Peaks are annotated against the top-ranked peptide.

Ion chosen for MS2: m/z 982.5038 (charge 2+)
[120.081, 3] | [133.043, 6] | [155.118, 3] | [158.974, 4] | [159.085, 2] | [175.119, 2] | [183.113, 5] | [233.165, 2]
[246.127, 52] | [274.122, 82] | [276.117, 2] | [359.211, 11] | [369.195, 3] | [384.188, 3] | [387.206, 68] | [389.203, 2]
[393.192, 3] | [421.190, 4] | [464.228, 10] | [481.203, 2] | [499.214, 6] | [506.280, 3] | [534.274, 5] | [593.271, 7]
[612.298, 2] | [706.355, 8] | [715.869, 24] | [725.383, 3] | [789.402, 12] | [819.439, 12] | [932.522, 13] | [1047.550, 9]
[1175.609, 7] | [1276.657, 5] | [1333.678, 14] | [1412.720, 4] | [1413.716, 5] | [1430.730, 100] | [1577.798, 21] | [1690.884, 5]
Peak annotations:
175.119: y1+
393.192: y3+
464.228: y4+
593.271: y5+
706.355: y6+
819.439: y7+
932.522: y8+
1047.550: y9+
1175.609: y10+
1276.657: y11+
1333.678: y12+
1430.730: y13+
715.869: y13++
1577.798: y14+
1690.884: y15+
274.122: b2+
387.206: b3+
534.274: b4+
789.402: b7+
1412.720: y13-H2O+
1413.716: y13-NH3+
369.195: b3-H2O+
133.043: a1+
246.127: a2+
359.211: a3+
506.280: a4+
384.188: internal PGTQ
499.214: internal PGTQD
612.298: internal PGTQDI
120.081: F immonium
Peptide call: C(cam)LIFPGTQDILLEAMSR
Assignment confidence: near certain, 99%
Modified residues: carbamidomethylation on C1 | Error: +1.2 ppm | Bonds covered: 14 of 16 | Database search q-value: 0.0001 | Organism: Dehalobacter restrictus | Order not fixed by the main ion series: C1-L2, M15-S16

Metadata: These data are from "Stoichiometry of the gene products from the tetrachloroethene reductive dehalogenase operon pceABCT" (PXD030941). The sample analysed here came from Dehalobacter restrictus. Cleaved with trypsin. MS2 spectra: HCD, acquired on Orbitrap Exploris 480.